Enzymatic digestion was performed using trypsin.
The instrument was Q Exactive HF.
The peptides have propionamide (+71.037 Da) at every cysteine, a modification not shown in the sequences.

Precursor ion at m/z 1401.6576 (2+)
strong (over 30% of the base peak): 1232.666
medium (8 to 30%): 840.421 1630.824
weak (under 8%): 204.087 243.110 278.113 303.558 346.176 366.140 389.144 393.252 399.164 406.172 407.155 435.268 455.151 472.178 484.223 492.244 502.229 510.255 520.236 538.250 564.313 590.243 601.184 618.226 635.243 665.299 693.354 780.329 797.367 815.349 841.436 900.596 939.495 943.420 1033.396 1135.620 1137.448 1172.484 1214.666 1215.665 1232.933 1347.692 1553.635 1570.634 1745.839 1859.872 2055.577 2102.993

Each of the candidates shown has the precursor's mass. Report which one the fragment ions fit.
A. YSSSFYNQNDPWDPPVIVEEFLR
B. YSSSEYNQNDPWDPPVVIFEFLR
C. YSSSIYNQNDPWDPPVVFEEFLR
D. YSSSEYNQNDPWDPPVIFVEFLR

Select C (YSSSIYNQNDPWDPPVVFEEFLR). Ion matches (b and y): 3 for A, 2 for B, 16 for C and 2 for D.

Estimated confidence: near certain
What each peak is:
243.110 → internal NQ
278.113 → internal YN
393.252 → internal PPVV
399.164 → internal DPW
406.172 → internal YNQ
407.155 → b4-H2O
435.268 → y3
472.178 → internal NQND
510.255 → a5
520.236 → b5-H2O
538.250 → b5
564.313 → y4
693.354 → y5
815.349 → b7
840.421 → y6
939.495 → y7
943.420 → b8
1135.620 → y9
1172.484 → b10
1214.666 → y10-H2O
1215.665 → y10-H2O isotope
1232.666 → y10
1347.692 → y11
1553.635 → b13-NH3
1570.634 → b13
1630.824 → y13
1745.839 → y14
1859.872 → y15